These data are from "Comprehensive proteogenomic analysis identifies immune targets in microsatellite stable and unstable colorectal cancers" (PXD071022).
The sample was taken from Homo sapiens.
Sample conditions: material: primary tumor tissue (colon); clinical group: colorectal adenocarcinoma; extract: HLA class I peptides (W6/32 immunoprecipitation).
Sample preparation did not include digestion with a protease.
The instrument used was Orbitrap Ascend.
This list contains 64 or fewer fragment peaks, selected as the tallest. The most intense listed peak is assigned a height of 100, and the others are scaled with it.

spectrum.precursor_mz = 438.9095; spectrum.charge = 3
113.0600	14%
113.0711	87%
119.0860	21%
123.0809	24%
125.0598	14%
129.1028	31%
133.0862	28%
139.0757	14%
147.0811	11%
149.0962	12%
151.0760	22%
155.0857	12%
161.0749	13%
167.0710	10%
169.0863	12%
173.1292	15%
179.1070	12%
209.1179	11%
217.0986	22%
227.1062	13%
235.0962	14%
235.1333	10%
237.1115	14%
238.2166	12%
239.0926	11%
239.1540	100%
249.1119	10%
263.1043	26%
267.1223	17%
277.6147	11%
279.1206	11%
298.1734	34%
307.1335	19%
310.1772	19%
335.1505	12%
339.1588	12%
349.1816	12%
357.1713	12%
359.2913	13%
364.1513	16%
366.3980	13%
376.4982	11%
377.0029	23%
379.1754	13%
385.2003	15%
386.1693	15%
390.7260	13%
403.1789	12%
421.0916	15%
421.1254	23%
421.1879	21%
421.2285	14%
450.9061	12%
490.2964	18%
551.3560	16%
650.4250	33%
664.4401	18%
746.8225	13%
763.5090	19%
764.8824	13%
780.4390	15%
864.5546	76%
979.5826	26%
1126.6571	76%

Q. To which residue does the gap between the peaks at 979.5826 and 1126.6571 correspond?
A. Difference 147.0745, in line with phenylalanine (F) (residue mass 147.0684).

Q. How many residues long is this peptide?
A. 11 residues long.

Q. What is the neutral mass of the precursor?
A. Take the m/z, subtract 1.00728, multiply what remains by 3, and you get 1313.707 Da.

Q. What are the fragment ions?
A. 310.1772 y2 | 551.3560 y4 | 650.4250 y5 | 763.5090 y6 | 864.5546 y7 | 979.5826 y8 | 490.2964 y8 2+ | 1126.6571 y9 | 129.1028 y1-H2O | 147.0811 y2-NH3 2+ | 161.0749 a2 | 364.1513 int(FDT)

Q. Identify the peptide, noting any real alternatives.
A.
1) GMFDTLVKIYK: 99%

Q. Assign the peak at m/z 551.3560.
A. m/z 551.3560 is y4: the last 4 residues (KIYK), charge 1+.

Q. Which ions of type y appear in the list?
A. y2, y4, y5, y6, y7, y8 and y9.

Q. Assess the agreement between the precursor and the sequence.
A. By calculation the m/z is 438.9091, which means an error of +1.0 ppm.

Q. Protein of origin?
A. Solute carrier family 25 member 32 (SLC25A32, Q9H2D1), residues 165 to 175.